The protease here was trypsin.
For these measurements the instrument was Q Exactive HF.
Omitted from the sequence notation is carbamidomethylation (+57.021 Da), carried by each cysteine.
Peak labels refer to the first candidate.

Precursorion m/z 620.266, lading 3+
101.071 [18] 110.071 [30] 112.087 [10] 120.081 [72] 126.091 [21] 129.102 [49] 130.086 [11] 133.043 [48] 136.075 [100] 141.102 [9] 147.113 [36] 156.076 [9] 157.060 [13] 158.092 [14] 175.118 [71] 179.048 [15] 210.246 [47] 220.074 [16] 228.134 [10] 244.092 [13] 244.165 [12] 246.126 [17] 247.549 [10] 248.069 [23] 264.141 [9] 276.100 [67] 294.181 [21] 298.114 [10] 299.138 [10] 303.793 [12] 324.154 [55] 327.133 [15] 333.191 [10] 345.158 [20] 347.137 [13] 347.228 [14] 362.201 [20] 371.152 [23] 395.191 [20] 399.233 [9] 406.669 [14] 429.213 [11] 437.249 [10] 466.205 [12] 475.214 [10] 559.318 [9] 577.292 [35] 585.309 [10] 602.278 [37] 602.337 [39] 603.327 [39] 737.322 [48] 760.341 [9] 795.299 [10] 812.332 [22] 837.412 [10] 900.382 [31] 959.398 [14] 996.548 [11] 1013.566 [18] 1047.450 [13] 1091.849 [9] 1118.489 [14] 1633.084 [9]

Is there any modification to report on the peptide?
Negative.

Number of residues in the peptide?
The peptide is 15 residues long.

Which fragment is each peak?
101.07 [imm Q], 110.07 [imm H], 120.08 [imm F], 129.10 [y1-H2O], 130.09 [y1-NH3], 133.04 [a1], 136.08 [imm Y], 147.11 [y1], 220.07 [a2], 248.07 [b2], 298.11 [b5-H2O²⁺], 347.14 [b3], 362.20 [y3], 371.15 [b6²⁺], 406.67 [b7²⁺], 466.21 [EHQA internal], 577.29 [y5], 737.32 [y6], 795.30 [b7-NH3], 812.33 [b7], 900.38 [y7], 959.40 [b8], 1047.45 [y8], 1118.49 [y9]

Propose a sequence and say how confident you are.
{"CSVEHQAFYCSQSQK": "99%"}

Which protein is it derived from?
FERM domain-containing protein 5-like (LOC116294208, A0A6P8HMN5, Actinia tenebrosa), residues 282 to 296.

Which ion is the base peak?
The ion imm Y gives the peak at m/z 136.075; it corresponds to the immonium ion of tyrosine.

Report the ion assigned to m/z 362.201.
m/z 362.201 is assigned as y3, that is, the last 3 residues (SQK), charge 1+.

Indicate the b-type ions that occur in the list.
b2, b3, b6, b7 and b8.